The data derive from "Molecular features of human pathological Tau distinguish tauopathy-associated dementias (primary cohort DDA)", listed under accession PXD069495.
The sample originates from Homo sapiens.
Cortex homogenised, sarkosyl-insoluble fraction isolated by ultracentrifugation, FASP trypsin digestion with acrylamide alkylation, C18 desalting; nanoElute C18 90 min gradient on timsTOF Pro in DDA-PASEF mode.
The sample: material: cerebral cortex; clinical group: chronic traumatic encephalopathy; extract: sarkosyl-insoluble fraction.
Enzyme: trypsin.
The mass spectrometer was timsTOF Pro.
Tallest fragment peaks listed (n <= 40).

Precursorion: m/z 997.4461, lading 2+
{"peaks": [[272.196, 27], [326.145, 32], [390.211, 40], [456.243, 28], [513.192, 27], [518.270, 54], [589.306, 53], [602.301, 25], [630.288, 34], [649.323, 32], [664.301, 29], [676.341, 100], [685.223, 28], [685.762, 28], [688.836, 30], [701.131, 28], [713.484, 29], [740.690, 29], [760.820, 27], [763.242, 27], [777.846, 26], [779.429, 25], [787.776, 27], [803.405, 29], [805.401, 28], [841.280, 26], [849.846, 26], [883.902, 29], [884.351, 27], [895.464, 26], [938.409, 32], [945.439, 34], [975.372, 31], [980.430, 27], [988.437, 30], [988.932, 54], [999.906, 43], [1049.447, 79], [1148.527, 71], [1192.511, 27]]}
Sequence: LLNDC(+71.04)SEVEDESAQTGGR 99%
Modifications: propionamide on C5
Precursor mass error: +4.1 ppm
Matched intensity: 47%
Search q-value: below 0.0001
Protein's organism: Homo sapiens
Measured neutral mass: 1992.878 Da
Cleavage: one end was not made by the enzyme
Order not fixed by the main ion series: N3-D4, S6-E7, E9-E11, T15-R18
Fragment ions: 390.21 -> y4+; 518.27 -> y5+ +Q; 589.31 -> y6+ +A; 676.34 -> y7+ +S; 1049.45 -> y10+ +EDE; 1148.53 -> y11+ +V; 884.35 -> y16++; 456.24 -> b4+; 630.29 -> b5+ +C(+71.04); 945.44 -> b8+ +SEV; 760.82 -> y14-H2O++; 602.30 -> a5+; 988.44 -> p-H2O++; 988.93 -> p-NH3++